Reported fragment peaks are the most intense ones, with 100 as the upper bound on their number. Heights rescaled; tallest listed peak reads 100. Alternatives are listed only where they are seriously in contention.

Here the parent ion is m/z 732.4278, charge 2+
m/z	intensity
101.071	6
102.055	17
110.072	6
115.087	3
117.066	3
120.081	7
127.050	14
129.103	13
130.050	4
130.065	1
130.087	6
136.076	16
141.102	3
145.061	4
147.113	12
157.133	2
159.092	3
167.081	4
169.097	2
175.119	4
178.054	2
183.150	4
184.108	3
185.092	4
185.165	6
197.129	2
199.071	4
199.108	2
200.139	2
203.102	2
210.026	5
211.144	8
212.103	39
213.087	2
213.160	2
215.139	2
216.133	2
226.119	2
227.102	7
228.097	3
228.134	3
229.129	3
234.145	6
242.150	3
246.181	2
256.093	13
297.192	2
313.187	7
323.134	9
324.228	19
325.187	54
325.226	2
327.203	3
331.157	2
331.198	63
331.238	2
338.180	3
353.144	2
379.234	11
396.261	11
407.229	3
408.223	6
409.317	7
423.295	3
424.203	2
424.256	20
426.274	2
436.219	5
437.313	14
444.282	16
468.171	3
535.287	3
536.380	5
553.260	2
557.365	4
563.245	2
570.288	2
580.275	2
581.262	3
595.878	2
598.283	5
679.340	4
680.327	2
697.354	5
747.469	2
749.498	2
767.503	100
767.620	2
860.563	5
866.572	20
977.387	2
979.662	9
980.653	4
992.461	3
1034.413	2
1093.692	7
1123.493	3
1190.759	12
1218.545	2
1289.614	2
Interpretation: GSEPNLVPLLLPSK (0.99)
Chemical formula: C67H114N16O20; Monoisotopic mass: 1462.8395 Da; Precursor mass error: +1.0 ppm; Intensity explained: 75%; Cleavages seen: 11 of 13; Neutral mass: 1462.841 Da; Residues the ladder does not order: G1-S2, P8-L9
Labelled peaks:
102.055  imm(E)
117.066  a2
127.050  b2-H2O
129.103  y1-H2O
130.087  y1-NH3
145.061  b2
147.113  y1
167.081  internal PS-H2O
183.150  internal PL-CO
184.108  internal PN-CO
185.092  internal PS
185.165  internal LV-CO
197.129  internal VP
199.108  internal EP-CO
200.139  internal NL-CO
211.144  internal PL
212.103  internal PN
213.160  internal LV
216.133  y2-H2O
227.102  internal EP
228.134  internal NL
234.145  y2
256.093  b3-H2O
313.187  y3-H2O
324.228  internal PLL
325.187  internal PNL
327.203  internal NLV
331.198  y3
353.144  b4-H2O
423.295  internal LVPL
424.256  internal PNLV
426.274  y4-H2O
437.313  internal PLLL
444.282  y4
468.171  b5-NH3
557.365  y5
570.288  a6
580.275  b6-H2O
581.262  b6-NH3
595.878  y11²⁺
598.283  b6
679.340  b7-H2O
680.327  b7-NH3
697.354  b7
749.498  y7-H2O
767.503  y7
866.572  y8
979.662  y9
1093.692  y10
1190.759  y11

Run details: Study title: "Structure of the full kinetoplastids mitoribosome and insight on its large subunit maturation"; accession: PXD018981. Organisms in this study: Leishmania tarentolae and Trypanosoma cruzi cruzi. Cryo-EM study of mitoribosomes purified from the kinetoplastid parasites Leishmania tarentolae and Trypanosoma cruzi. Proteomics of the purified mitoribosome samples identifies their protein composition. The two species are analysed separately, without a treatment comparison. The digesting enzyme was trypsin. Spectra were acquired by HCD fragmentation; the instrument was Q Exactive.